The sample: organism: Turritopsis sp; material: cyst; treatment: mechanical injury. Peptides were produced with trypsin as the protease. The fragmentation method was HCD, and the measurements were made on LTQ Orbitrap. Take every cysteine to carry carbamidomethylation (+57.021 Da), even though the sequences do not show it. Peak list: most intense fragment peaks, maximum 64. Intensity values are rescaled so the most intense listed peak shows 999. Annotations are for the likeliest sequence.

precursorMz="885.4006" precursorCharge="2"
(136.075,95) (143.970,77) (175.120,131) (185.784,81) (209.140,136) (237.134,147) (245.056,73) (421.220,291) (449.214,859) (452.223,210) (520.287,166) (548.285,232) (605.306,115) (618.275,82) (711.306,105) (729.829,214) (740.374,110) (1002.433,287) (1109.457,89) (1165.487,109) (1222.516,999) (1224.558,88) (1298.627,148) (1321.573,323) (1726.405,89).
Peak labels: 136.075 (Imm-Y); 175.120 (y1); 209.140 (int(VH-28)); 237.134 (int(VH)); 421.220 (a4); 449.214 (b4); 452.223 (y3); 520.287 (a5); 548.285 (b5); 605.306 (b6); 711.306 (y6); 729.829 (y13^2); 1002.433 (y9); 1165.487 (y10); 1222.516 (y11); 1321.573 (y12)
Suggested sequence: (-17.03)-QTVHVGYGYASGDNYR
Posterior probability: 0.99
Modified residues: cyclisation to pyroglutamate on the N-terminus
Formula: C78H108N22O26
Calculated monoisotopic mass: 1768.7805 Da
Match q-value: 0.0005
Precursor neutral mass: 1768.787 Da
Order not fixed by the main ion series: Q1-V3, G8-A10, S11-D13, N14-Y15